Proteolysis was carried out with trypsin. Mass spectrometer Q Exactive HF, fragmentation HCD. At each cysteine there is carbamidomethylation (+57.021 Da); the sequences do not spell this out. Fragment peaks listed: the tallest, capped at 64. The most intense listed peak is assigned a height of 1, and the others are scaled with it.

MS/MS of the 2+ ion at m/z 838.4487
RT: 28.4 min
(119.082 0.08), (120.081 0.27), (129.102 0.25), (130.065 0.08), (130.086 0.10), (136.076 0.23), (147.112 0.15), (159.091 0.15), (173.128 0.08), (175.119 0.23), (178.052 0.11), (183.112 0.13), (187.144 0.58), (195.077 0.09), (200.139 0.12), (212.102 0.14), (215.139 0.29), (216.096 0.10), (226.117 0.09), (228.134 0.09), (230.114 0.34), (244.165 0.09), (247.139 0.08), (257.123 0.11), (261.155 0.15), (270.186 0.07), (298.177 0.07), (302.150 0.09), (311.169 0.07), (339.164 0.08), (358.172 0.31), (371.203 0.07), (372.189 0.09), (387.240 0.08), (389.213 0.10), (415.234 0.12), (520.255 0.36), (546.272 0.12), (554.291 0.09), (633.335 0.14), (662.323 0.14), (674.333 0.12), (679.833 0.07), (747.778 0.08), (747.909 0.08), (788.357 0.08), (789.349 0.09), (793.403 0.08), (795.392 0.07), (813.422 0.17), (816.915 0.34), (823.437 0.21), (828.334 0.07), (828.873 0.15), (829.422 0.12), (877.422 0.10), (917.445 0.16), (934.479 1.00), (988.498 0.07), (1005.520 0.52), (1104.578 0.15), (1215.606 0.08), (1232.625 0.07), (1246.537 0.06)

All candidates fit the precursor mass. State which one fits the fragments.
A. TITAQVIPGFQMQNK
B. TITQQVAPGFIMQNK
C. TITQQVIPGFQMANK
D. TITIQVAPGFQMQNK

Best fit: B
Counting the matched b and y ions gives 6 for A, 10 for B, 7 for C and 6 for D.

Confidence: very high
Annotation: 120.081 [immonium F]; 129.102 [y1-H2O]; 130.086 [y1-NH3]; 147.112 [y1]; 187.144 [a2]; 200.139 [int. QV-CO]; 212.102 [int. TQ-H2O]; 215.139 [b2]; 226.117 [int. APG]; 228.134 [int. QV]; 230.114 [int. TQ]; 257.123 [int. QQ]; 261.155 [y2]; 298.177 [b3-H2O]; 302.150 [int. PGF]; 358.172 [int. TQQ]; 371.203 [y3-H2O]; 372.189 [y3-NH3]; 389.213 [y3]; 415.234 [int. PGFI]; 520.255 [y4]; 546.272 [int. PGFIM]; 554.291 [b5-H2O]; 633.335 [y5]; 674.333 [int. PGFIMQ]; 917.445 [y8-NH3]; 934.479 [y8]; 988.498 [y9-NH3]; 1005.520 [y9]; 1104.578 [y10]; 1215.606 [y11-NH3]; 1232.625 [y11]